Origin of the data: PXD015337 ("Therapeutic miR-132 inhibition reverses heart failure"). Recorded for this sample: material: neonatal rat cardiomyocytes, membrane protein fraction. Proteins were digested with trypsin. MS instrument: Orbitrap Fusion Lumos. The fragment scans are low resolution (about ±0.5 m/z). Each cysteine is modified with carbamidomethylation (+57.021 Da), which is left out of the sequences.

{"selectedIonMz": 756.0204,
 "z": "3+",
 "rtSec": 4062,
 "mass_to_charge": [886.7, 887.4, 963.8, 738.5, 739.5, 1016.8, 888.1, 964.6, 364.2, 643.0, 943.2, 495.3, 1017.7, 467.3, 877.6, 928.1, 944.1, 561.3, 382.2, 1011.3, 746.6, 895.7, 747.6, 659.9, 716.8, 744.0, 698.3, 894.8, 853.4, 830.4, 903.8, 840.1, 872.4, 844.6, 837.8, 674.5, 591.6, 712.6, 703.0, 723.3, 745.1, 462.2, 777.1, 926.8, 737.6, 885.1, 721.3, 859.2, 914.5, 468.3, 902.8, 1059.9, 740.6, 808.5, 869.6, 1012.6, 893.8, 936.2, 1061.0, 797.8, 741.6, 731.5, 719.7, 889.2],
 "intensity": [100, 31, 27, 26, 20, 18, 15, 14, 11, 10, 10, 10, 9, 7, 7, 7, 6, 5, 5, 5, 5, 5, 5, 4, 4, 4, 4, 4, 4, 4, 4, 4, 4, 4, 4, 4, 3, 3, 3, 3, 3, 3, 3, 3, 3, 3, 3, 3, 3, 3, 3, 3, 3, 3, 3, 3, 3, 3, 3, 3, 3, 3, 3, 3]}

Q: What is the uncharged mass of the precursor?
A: 2265.039 Da, where the mass equals 3 times (m/z − 1.00728).

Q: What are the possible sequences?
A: FSFLPGGAHSEMTDDLVTDAR
Match probability: 0.99

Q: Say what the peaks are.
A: {"b_3-H2O": 364.2, "b_3": 382.2, "y_4": 462.2, "b_4": 495.3, "y_5": 561.3, "y_6": 674.5, "y_17++": 886.7, "y_8-NH3": 887.4, "b_9": 914.5, "y_18++": 943.2, "y_19++": 1016.8}